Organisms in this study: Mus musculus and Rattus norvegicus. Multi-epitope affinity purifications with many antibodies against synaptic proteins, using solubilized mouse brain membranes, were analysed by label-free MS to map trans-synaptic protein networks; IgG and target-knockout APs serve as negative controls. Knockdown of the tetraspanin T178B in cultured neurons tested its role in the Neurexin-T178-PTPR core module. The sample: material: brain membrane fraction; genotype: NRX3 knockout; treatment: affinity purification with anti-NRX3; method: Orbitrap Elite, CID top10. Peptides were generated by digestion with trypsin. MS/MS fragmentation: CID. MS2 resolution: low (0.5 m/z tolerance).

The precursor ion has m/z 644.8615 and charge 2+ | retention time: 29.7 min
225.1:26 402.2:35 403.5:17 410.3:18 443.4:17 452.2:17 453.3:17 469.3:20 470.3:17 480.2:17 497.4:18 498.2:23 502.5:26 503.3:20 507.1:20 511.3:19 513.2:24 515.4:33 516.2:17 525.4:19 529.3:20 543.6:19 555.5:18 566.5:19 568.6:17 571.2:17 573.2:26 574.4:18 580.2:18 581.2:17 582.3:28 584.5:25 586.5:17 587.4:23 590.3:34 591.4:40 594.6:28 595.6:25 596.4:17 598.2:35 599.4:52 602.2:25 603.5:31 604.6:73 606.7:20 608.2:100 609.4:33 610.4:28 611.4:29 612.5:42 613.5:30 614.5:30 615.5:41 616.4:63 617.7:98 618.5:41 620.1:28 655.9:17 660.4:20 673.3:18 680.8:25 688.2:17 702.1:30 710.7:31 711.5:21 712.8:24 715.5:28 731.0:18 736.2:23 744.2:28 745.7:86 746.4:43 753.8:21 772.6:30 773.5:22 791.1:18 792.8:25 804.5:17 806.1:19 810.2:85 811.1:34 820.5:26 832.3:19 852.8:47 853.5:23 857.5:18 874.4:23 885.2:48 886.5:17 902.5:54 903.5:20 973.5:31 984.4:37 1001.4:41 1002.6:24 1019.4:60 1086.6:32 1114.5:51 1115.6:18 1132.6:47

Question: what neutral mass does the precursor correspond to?
The m/z less the proton mass (1.00728), all multiplied by 2, is 1287.708 Da.

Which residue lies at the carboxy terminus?
That is arginine (R).

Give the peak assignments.
1019.4 -> y9; 902.5 -> b8; 1114.5 -> b10; 1132.6 -> y10; 1001.4 -> b9; 573.2 -> y5; 820.5 -> y7; 1002.6 -> b9 iso1; 469.3 -> b4; 660.4 -> y6; 903.5 -> b8 iso1; 1115.6 -> b10 iso1; 452.2 -> b4-NH3

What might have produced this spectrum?
RLAQC(cam)SSVVIR
Probability: 99%
Competing matches: n/a

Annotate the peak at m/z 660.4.
Identity of m/z 660.4: y6 - the last 6 residues (SSVVIR), charge 1+.

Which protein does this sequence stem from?
Diacylglycerol kinase beta (Dgkb, Q6NS52, Mus musculus), residues 737 to 747; it is shared, with other genes numbering 2.